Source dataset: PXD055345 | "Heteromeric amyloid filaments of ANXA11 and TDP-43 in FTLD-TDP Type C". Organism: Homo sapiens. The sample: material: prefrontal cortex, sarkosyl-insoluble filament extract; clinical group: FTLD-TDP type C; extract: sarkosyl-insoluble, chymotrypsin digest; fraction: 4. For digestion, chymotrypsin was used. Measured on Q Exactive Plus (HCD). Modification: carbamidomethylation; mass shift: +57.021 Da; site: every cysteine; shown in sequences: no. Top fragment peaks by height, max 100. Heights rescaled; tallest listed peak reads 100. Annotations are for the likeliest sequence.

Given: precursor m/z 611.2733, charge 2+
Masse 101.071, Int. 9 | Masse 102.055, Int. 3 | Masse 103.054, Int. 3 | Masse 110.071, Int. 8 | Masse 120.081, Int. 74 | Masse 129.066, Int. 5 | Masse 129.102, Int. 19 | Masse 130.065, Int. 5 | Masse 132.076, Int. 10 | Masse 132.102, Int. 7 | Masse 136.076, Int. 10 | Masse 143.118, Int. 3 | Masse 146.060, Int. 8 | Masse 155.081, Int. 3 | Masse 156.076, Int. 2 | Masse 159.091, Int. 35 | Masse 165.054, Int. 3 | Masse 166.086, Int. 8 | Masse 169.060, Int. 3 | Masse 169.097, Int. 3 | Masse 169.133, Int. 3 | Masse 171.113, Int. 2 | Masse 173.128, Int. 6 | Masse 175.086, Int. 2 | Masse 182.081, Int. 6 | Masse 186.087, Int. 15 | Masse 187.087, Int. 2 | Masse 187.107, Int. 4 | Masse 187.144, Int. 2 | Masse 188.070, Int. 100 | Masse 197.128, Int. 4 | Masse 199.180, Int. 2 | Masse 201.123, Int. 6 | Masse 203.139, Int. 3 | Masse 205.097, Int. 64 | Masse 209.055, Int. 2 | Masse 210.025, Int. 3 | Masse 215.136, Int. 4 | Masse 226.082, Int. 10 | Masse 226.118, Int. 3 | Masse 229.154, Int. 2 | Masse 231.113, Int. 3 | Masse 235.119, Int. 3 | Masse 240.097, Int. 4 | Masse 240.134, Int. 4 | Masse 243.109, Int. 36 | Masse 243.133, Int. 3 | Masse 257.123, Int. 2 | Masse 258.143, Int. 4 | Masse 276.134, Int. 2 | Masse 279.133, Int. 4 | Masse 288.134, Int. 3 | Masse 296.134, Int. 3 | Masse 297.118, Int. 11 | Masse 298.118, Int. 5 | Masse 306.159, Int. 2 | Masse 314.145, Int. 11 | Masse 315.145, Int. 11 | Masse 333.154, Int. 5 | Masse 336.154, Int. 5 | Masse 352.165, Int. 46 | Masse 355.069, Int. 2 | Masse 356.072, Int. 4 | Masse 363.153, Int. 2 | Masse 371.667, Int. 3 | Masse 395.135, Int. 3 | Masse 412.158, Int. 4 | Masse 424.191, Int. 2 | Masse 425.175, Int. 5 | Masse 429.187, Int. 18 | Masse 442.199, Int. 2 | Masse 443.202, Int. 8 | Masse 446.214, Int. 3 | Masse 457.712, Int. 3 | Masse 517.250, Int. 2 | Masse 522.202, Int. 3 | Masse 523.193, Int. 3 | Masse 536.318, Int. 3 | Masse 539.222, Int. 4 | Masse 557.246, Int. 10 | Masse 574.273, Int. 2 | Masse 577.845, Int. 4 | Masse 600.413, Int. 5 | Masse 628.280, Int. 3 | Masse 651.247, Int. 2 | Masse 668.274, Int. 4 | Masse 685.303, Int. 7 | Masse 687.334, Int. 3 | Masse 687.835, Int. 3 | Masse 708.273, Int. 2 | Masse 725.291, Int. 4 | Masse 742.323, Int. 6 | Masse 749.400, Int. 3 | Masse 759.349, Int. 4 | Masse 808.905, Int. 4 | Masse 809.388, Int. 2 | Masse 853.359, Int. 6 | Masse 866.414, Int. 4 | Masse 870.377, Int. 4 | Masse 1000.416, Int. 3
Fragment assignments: 205.097 y(1), 352.165 y(2), 243.109 b(2), 429.187 b(3), 557.246 b(4), 685.303 b(5), 742.323 b(6), 870.377 b(7), 187.087 y(1)-H2O, 226.082 b(2)-NH3, 412.158 b(3)-NH3, 668.274 b(5)-NH3, 853.359 b(7)-NH3, 1000.416 b(8)-NH3, 186.087 internal QG, 257.123 internal QQ, 276.134 internal QF, 314.145 internal QQG, 315.145 internal QW, 333.154 internal GQF, 443.202 internal QWQ, 101.071 immonium Q, 120.081 immonium F, 159.091 immonium W
Match: NQWQQGQFW - high
Modified residues: none
Elemental formula: C57H72N16O15
Mass error: -3.5 ppm
Bonds covered: 7 of 8
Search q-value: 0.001
Protein: Heterogeneous nuclear ribonucleoprotein U (HNRNPU, Q00839)
Protein positions: 803-811
Protein's organism: Homo sapiens
Residues the ladder does not order: N1-Q2